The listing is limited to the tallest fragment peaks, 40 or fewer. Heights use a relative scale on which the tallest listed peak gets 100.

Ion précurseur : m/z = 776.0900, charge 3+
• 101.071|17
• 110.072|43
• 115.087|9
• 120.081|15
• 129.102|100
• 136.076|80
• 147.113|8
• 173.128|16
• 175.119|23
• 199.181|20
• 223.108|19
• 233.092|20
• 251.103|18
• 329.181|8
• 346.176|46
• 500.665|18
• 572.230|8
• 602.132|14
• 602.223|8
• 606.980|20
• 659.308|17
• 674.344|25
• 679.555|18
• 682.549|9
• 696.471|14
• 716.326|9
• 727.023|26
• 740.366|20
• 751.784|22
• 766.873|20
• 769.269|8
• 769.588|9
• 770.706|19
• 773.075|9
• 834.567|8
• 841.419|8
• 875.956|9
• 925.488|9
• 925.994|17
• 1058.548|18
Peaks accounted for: 129.102 [y1-18]; 136.076 [Imm-Y]; 346.176 [b3-18]; 110.072 [Imm-H]; 233.092 [b2-18]; 223.108 [a2]; 251.103 [b2]; 1058.548 [y10]; 101.071 [Imm-Q]; 925.994 [y17^2 isotope]; 925.488 [y17^2]; 875.956 [y16^2]; 329.181 [y3-17]; 147.113 [y1]
Best candidate: YSLIVAQHVEKEGGKNNIQAK
Estimated confidence: probable
Modified residues: none
Theoretical neutral mass: 2325.2441 Da
Protein: Golgin subfamily A member 4 (GOLGA4, Q13439)
Precursor neutral mass: 2325.248 Da
Order taken from the database: Y1-S2, A6-K11, E12-A20

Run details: The analysed material came from Homo sapiens. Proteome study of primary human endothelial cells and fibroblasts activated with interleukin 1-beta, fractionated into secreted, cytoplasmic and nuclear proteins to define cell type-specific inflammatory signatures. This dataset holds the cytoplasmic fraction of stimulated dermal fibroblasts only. Experimental condition: material: primary fibroblasts; treatment: interleukin 1-beta; extract: cytoplasmic fraction; method: Q Exactive, data-dependent, label-free. The proteins underwent trypsin digestion. The experiment used HCD for fragmentation.